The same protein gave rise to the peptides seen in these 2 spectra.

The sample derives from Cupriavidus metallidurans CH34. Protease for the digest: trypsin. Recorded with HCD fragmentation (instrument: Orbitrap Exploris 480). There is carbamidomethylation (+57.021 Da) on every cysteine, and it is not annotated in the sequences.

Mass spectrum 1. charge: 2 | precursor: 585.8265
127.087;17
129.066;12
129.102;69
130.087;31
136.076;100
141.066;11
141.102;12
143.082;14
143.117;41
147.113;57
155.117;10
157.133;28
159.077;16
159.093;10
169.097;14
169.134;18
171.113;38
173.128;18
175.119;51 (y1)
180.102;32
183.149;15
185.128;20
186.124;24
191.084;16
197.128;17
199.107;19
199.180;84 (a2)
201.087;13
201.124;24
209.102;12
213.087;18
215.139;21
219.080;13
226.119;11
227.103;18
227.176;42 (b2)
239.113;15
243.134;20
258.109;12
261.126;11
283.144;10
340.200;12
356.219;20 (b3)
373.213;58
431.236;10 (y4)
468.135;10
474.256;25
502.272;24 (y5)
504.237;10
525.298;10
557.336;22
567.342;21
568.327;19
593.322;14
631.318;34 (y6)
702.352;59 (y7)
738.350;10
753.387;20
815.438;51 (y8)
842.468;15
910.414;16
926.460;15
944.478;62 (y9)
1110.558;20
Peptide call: LLELAEAQGAR
Probability: 99%
Alternatives: none

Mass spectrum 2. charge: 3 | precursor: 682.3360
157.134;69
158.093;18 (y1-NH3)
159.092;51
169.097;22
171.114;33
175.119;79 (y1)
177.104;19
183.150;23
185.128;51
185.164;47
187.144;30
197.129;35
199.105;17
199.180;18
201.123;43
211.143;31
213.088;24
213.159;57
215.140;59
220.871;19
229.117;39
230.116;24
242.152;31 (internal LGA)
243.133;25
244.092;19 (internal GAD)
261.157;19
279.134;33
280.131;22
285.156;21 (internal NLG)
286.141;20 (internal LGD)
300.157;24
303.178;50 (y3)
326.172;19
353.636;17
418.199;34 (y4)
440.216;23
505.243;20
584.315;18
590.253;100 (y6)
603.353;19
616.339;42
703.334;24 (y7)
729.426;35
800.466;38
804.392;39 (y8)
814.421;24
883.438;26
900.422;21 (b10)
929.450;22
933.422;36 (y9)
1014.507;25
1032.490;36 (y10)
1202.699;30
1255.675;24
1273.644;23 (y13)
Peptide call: VGADAMNLGAIVETLGDN(+0.98)GAR
Probability: 98%
Alternatives: none

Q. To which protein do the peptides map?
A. Glutathione synthetase (gshB, Q1LRU7).

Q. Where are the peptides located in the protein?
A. LLELAEAQGAR (100-110), VGADAMNLGAIVETLGDNGAR (172-192).

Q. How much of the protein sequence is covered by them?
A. 10% of the protein: 32 of 317 residues.